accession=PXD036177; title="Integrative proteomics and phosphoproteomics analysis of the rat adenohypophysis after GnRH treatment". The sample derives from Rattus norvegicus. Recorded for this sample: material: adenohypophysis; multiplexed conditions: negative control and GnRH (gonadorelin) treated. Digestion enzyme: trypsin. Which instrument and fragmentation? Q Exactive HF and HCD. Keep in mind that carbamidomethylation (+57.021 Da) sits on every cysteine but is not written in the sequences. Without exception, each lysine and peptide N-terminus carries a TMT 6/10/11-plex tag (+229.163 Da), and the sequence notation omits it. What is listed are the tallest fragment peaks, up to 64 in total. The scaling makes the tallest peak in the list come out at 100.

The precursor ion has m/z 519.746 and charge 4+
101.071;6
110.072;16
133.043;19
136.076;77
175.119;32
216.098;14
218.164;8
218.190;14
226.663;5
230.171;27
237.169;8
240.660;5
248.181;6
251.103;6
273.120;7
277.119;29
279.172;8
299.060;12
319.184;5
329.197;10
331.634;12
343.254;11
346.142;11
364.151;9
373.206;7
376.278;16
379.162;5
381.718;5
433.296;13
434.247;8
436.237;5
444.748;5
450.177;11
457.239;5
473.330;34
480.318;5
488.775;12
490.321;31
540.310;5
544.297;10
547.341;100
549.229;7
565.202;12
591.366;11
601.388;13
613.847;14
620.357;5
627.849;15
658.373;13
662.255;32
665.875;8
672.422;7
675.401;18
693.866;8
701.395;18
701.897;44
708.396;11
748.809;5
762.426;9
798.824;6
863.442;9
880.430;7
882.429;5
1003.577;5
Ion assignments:
  175.119 y1+
  450.177 y3+
  565.202 y4+
  662.255 y5+
  331.634 y5++
  798.824 y13++
  343.254 b1+
  480.318 b2+
  240.660 b2++
  627.849 b9++
  273.120 y2-NH3+
  110.072 imm H
  133.043 imm C(cam)
  136.076 imm Y
  230.171 intact tag
Peptide: IHTGERPYACPDCDR (99%)
Mods: only the fixed ones | Molecular formula: C83[13C]4H135N26[15N]O28S2 | Bonds covered: 7 of 14 | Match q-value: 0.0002 | Organism: Rattus norvegicus | Measured neutral mass: 2074.955 Da | Order not shown by the fragments: T3-A9, C13-D14